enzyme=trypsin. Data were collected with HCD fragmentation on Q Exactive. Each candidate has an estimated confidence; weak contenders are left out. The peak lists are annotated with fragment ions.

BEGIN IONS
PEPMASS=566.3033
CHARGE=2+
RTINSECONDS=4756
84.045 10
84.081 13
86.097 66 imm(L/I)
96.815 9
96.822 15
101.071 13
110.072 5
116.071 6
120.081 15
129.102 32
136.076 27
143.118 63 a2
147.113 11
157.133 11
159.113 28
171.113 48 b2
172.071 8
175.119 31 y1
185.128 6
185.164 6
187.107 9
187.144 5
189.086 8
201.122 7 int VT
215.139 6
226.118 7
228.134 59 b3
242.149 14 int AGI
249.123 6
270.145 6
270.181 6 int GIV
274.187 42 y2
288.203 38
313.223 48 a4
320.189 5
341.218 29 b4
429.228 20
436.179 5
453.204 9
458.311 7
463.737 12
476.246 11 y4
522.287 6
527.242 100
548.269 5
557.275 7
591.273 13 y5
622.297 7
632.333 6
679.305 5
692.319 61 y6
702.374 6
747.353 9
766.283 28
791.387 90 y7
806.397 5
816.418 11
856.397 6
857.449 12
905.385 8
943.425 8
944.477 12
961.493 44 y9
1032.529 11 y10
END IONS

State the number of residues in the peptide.
11 residues in total.

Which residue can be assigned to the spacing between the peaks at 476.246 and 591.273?
The gap equals 115.027 and corresponds to aspartate (D), which has a residue mass of 115.027.

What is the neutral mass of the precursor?
Taking the proton mass 1.00728 off the m/z and then multiplying by 2 gives 1130.592 Da.

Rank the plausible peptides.
VAGIVTDSDVR [0.99]